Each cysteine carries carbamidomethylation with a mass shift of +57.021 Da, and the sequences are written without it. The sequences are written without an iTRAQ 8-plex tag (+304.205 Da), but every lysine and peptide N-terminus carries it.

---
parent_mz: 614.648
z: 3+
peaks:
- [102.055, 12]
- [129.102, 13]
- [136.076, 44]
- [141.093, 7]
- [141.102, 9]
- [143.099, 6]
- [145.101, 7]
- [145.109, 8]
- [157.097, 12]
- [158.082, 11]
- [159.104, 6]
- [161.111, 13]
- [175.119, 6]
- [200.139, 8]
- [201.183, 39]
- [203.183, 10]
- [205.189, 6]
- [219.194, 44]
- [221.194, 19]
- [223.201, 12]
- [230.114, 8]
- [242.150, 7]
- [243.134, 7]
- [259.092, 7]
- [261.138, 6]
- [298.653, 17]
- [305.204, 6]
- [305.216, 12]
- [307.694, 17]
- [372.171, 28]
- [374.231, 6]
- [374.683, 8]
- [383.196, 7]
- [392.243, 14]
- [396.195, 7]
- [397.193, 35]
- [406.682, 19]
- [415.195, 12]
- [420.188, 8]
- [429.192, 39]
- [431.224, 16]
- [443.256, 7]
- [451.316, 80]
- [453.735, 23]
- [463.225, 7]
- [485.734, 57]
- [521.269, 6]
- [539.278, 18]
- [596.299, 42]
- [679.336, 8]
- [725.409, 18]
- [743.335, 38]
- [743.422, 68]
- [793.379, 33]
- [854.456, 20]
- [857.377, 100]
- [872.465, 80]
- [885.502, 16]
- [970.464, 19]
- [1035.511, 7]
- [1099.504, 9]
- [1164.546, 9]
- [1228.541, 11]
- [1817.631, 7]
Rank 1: SM[+15.9949]GM[+15.9949]NLEEYK
Assignment confidence: 99%
Competing matches: n/a
Elemental formula: C64[13C]14H128N18[15N]2O26S2
Calculated mass: 1840.9160 Da
Bond coverage: 9 of 9
Peak assignments: [(857.377, "b5"), (872.465, "y4"), (451.316, "y1"), (743.422, "y3"), (136.076, "immonium Y"), (596.299, "b3"), (743.335, "b4"), (793.379, "b5-CH4SO"), (372.171, "int(LEE)"), (854.456, "y4-H2O"), (970.464, "b6"), (725.409, "y3-H2O"), (539.278, "b2"), (307.694, "y2^2"), (392.243, "b1"), (305.216, "tag ion"), (102.055, "immonium E"), (1228.541, "b8"), (1099.504, "b7"), (1164.546, "b8-CH4SO"), (679.336, "b4-CH4SO"), (259.092, "int(EE)"), (1035.511, "b7-CH4SO"), (243.134, "int(LE)"), (521.269, "b2-H2O")]

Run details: The sample material stems from Phaeodactylum tricornutum. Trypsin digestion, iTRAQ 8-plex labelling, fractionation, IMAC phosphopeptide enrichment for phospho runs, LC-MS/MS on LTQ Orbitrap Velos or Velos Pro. Sample conditions: material: cells; fraction: fraction 4. The data come from LTQ Orbitrap Velos.